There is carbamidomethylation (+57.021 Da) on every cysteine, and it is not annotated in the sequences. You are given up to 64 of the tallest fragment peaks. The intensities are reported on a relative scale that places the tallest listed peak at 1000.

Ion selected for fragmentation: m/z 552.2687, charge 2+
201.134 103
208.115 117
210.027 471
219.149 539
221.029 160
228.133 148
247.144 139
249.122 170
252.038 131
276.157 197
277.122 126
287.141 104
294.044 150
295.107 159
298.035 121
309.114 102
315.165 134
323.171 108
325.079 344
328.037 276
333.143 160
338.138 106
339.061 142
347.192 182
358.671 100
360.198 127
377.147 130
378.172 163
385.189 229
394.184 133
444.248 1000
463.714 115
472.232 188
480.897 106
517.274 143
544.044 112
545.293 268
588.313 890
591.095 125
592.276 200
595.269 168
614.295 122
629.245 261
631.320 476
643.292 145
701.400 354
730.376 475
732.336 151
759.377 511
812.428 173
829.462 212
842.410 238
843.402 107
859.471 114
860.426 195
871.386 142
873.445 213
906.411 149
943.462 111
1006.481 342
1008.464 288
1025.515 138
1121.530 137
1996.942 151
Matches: {"NCQIGENIR": "highly likely, 90%"}
PTMs: only the fixed ones
Chemical formula: C43H74N16O16S
Error: +3.5 ppm
Bonds covered: 3 of 8
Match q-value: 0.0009
Protein match: Translation initiation factor eIF2B subunit epsilon (GCD6, P32501)
Residues: 365-373
Species: Saccharomyces cerevisiae
Precursor neutral mass: 1102.523 Da
Ions assigned:
588.31 y(5)
701.40 y(6)
829.46 y(7)
812.43 y(7)-17

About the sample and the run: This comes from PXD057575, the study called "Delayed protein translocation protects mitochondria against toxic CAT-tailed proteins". The sample comes from Saccharomyces cerevisiae. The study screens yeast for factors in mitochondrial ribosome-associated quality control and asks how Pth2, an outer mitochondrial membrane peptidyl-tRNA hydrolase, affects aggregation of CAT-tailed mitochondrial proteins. GFP-Trap magnetic bead immunoprecipitation of NS-mtGFP from yeast lysates, two-step on-bead trypsin digest, C18 stage tips; nano-LC (Acclaim PepMap C18, 50 cm, 360 min gradient) on Impact II Q-TOF, data-dependent MS/MS. The sample: material: cells; treatment: GFP-Trap pull-down of NS-mtGFP; medium: SLac-Ura with 0.5% galactose; time: 20 h growth; extract: on-bead tryptic digest. Protease: trypsin. Recorded on impact II. The peak lists were processed by MaxQuant, which moves fragments of known charge to their 1+ m/z.